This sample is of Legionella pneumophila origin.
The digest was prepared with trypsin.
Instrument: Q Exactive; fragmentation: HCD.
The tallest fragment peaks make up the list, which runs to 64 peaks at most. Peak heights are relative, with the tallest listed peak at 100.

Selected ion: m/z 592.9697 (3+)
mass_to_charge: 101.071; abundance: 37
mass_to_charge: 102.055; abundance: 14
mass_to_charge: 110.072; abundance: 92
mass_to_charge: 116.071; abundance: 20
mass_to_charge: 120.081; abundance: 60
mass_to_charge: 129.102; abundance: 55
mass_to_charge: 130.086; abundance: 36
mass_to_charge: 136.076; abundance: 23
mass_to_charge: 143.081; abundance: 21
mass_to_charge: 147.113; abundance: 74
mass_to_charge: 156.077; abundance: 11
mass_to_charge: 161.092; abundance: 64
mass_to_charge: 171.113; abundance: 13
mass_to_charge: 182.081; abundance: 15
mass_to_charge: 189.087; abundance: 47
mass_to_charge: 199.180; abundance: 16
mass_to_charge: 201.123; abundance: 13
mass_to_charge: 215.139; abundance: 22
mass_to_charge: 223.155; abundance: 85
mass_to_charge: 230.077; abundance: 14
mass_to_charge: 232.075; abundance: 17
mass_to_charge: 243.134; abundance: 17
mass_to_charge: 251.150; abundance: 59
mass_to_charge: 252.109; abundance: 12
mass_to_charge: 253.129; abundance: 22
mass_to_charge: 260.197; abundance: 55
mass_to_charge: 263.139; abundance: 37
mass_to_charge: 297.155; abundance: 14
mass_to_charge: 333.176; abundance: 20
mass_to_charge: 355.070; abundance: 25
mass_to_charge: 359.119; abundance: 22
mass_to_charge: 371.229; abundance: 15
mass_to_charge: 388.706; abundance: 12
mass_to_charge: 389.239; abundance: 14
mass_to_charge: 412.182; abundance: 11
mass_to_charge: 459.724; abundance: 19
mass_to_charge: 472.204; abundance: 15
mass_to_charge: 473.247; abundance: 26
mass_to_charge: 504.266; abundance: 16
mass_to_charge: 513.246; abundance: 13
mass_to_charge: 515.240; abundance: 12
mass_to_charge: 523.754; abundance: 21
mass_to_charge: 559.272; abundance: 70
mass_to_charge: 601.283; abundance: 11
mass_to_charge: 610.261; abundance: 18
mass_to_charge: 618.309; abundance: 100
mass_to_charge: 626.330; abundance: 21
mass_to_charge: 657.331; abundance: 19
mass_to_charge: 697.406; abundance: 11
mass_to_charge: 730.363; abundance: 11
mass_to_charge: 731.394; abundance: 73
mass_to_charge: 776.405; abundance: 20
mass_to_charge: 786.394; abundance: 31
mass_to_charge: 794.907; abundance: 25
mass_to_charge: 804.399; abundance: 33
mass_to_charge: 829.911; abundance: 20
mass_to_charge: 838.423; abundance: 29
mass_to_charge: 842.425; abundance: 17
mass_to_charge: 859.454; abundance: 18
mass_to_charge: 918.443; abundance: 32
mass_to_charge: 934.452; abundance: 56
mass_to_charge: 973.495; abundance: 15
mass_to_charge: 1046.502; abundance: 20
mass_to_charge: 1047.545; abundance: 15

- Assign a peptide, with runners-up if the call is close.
  TSQRPSFNQLNDEIK (prob. 99%)

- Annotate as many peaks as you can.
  [(147.113, "y1"), (260.197, "y2"), (389.239, "y3"), (504.266, "y4"), (618.309, "y5"), (731.394, "y6"), (859.454, "y7"), (973.495, "y8"), (794.907, "y13^2+"), (838.423, "y14^2+"), (189.087, "b2"), (473.247, "b4"), (657.331, "b6"), (804.399, "b7"), (918.443, "b8"), (459.724, "b8^2+"), (1046.502, "b9"), (523.754, "b9^2+"), (129.102, "y1-18"), (130.086, "y1-17"), (371.229, "y3-18"), (601.283, "y5-17"), (842.425, "y7-17"), (829.911, "y14-17^2+"), (786.394, "b7-18"), (515.240, "b9-17^2+"), (161.092, "a2"), (776.405, "a7"), (215.139, "internal EI-28"), (230.077, "internal ND"), (243.134, "internal EI"), (359.119, "internal NDE"), (472.204, "internal LNDE"), (101.071, "imm Q"), (102.055, "imm E"), (120.081, "imm F")]

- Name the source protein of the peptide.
  Flagellar motor stator protein MotA (motA, A0AAP3HGB8), residues 267 to 281; the same sequence is also encoded elsewhere (other genes: 1).

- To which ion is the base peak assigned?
  m/z 618.309 is due to y5, that is, the last 5 residues (NDEIK), charge 1+.

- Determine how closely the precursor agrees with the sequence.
  m/z (calc) = 592.9674; error = +4.0 ppm.

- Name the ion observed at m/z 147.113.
  You are looking at y1 at m/z 147.113, which corresponds to the last residue (K), charge 1+.